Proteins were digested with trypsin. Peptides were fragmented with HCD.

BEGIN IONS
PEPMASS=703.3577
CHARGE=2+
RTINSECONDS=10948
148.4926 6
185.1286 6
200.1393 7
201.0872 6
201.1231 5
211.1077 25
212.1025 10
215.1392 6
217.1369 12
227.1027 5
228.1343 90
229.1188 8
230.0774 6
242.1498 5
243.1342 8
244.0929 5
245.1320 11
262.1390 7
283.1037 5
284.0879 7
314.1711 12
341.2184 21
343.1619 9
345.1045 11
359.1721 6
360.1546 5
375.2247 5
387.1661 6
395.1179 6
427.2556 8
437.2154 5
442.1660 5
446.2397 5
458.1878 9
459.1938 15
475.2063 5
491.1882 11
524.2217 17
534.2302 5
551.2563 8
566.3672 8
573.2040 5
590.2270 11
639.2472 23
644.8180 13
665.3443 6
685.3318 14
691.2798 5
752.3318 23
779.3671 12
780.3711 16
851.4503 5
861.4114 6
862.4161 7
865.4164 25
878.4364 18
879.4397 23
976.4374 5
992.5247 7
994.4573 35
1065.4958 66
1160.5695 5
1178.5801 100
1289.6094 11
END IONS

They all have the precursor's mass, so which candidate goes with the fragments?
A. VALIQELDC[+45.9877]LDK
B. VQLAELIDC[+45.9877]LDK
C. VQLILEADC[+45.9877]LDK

Answer: B
b and y ion matches: 5 for A, 11 for B and 8 for C.

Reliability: very high, 99%
Ion assignments:
- y2, 262.1390
- y3, 375.2247
- y4, 524.2217
- y5, 639.2472
- y6, 752.3318
- y7, 865.4164
- y8, 994.4573
- y9, 1065.4958
- y10, 1178.5801
- b2, 228.1343
- b3, 341.2184
- y10-H2O, 1160.5695
- y11-NH3, 1289.6094
- y11-H2O++, 644.8180
- b2-NH3, 211.1077
- a2, 200.1393
- int(LA), 185.1286
- int(AE), 201.0872
- int(ID-CO), 201.1231
- int(EL-CO), 215.1392
- int(ID), 229.1188
- int(QL), 242.1498
- int(EL), 243.1342
- int(LAE), 314.1711
- int(LAEL), 427.2556